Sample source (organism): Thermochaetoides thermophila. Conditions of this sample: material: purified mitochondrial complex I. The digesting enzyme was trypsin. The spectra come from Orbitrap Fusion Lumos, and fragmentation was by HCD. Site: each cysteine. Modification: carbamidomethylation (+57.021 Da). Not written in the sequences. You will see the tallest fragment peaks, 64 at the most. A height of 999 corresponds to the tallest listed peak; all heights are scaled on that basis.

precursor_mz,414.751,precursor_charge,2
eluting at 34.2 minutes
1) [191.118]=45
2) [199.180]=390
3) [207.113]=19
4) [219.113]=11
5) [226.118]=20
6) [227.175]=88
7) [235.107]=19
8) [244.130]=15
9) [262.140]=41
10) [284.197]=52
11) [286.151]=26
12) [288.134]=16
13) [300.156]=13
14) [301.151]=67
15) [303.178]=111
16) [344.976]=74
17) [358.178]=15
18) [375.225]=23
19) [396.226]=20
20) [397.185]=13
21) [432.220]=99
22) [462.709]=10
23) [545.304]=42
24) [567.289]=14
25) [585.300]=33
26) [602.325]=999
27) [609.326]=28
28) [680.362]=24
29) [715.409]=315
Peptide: ILGLEGAR
Estimated probability: 0.99
PTMs: none
Formula: C36H65N11O11
Theoretical neutral mass: 827.4865 Da
Intensity explained: 82%
Bonds covered: 5 of 7
From protein: acetyl-CoA C-acetyltransferase (CTHT_0034340, G0S665)
Organism: Chaetomium thermophilum
Residues the ladder does not order: G6-R8
Interpreted peaks: 602.325 is y6, 199.180 is a2, 715.409 is y7, 303.178 is y3, 432.220 is y4, 227.175 is b2, 284.197 is b3, 545.304 is y5, 585.300 is y6-NH3, 286.151 is y3-NH3, 300.156 is int GLE